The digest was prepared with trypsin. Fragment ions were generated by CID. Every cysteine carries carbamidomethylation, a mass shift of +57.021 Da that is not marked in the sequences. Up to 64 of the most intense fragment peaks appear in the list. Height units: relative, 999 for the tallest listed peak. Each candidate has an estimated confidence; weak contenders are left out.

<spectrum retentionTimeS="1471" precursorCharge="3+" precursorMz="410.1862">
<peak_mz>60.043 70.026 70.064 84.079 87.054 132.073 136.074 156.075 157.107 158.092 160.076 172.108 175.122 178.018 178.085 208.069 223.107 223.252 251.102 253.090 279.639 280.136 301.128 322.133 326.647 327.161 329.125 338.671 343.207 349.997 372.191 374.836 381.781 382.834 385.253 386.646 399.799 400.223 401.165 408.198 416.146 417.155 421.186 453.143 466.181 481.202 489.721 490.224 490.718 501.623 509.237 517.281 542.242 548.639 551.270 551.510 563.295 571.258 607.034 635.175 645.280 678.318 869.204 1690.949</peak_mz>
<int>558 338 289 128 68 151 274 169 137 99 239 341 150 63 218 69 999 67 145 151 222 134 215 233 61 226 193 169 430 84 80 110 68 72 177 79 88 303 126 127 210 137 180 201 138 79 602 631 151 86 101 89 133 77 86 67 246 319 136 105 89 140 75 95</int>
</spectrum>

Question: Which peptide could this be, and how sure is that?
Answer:
1) SYYHDYGPAR (0.99)

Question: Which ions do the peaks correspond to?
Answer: 175.122 y(1); 343.207 y(3); 172.108 y(3)^2+; 400.223 y(4); 563.295 y(5); 678.318 y(6); 408.198 y(7)^2+; 489.721 y(8)^2+; 571.258 y(9)^2+; 251.102 b(2); 157.107 y(1)-H2O; 158.092 y(1)-NH3; 481.202 y(8)-NH3^2+; 223.107 a(2); 70.064 imm. P; 136.074 imm. Y; 490.224 y(8)^2+ M+1

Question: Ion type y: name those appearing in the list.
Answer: y1, y3, y4, y5, y6, y7, y8 and y9.

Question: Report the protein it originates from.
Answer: Superoxide dismutase (BM92_16000, A0A059TWT2), residues 163 to 172; the same sequence is also encoded elsewhere (other genes: 1).

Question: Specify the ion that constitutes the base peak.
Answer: m/z 223.107 = a(2); the first 2 residues (SY), charge 1+, minus CO.

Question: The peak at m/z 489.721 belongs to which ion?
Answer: The peak at m/z 489.721 is assigned to y(8)^2+, which represents the last 8 residues (YHDYGPAR), charge 2+.